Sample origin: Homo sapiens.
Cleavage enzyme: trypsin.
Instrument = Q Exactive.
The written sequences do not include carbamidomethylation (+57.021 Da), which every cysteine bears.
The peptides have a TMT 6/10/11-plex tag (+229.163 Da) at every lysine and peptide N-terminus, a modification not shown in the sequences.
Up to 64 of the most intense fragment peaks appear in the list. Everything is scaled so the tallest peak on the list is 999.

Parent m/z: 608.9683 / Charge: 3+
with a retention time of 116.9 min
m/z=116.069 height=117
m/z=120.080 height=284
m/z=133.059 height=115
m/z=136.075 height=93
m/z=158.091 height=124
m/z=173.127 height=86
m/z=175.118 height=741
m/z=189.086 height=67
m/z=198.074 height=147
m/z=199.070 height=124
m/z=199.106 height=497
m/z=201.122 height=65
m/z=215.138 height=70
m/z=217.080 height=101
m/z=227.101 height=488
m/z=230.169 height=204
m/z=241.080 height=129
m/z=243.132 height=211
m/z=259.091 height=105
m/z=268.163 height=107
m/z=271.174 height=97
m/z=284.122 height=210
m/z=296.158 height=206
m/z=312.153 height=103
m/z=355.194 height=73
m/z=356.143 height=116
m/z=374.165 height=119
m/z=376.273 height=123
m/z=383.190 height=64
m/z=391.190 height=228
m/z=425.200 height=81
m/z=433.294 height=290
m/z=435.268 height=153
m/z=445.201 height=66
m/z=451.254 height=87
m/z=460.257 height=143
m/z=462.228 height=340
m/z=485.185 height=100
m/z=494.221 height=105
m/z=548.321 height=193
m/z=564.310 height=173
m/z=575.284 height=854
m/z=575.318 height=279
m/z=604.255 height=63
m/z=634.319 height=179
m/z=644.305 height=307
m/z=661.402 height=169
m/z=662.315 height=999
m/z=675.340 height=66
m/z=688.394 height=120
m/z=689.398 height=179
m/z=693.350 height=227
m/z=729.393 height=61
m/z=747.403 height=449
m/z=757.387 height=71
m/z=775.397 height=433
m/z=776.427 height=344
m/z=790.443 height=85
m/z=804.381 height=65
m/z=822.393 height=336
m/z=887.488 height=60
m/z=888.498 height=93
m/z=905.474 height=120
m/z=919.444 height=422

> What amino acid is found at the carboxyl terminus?
Arginine, R.

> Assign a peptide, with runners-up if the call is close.
TEDSLMPEEEFLR, probability 99%

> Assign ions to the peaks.
immonium F (120.080); y1-17 (158.091); int. SL-28 (173.127); y1 (175.118); int. PE-28 (199.106); int. SL (201.122); int. PE (227.101); intact tag (230.169); int. EE-18 (241.080); int. EE (259.091); y2-17 (271.174); int. PEE (356.143); y3 (435.268); b2 (460.257); int. PEEE (485.185); y4 (564.310); b3 (575.284); a4 (634.319); b4-18 (644.305); b4 (662.315); y5-18 (675.340); y5 (693.350); a5 (747.403); b5-18 (757.387); b5 (775.397); y6-18 (804.381); y6 (822.393); y7 (919.444)

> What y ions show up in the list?
y1, y3, y4, y5, y6 and y7.

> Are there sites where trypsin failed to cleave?
It has none.